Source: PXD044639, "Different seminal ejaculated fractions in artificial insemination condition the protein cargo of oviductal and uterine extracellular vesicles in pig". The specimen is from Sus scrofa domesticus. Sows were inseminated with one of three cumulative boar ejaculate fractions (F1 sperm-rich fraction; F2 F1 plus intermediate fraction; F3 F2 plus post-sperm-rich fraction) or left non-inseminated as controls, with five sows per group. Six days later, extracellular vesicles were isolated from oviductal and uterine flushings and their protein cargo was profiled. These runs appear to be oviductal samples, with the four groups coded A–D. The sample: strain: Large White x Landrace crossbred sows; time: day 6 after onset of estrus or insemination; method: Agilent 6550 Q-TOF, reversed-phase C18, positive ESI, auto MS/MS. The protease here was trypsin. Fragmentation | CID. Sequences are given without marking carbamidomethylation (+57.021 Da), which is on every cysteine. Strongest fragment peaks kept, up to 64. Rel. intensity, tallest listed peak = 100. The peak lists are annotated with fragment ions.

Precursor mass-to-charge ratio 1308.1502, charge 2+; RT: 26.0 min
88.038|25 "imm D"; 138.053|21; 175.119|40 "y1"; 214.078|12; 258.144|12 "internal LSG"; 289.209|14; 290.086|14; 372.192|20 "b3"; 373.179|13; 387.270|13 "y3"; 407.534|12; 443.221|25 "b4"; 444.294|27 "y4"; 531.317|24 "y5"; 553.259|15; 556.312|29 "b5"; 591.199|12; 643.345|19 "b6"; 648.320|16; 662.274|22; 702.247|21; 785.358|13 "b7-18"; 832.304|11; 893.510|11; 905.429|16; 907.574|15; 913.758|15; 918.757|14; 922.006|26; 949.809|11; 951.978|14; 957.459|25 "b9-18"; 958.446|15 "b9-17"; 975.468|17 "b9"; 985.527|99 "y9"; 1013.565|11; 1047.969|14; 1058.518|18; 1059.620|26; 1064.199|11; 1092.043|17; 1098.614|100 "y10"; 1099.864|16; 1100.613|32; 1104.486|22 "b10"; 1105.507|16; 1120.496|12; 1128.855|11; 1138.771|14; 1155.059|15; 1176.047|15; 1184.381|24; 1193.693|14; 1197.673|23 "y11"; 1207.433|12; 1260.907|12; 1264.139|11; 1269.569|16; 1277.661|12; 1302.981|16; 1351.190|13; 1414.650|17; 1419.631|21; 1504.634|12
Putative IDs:
1) (-17.03)-QLFALSCTAEEQGVLPEDLSGVIR (prob. 99%)
Formula: C114H183N29O39S; Precursor mass error: -3.4 ppm; Backbone bonds with an ion: 13 of 23; Precursor neutral mass: 2614.286 Da; Order not shown by the fragments: Q1-F3, C7-A9, E11-G13, P16-L19, V22-I23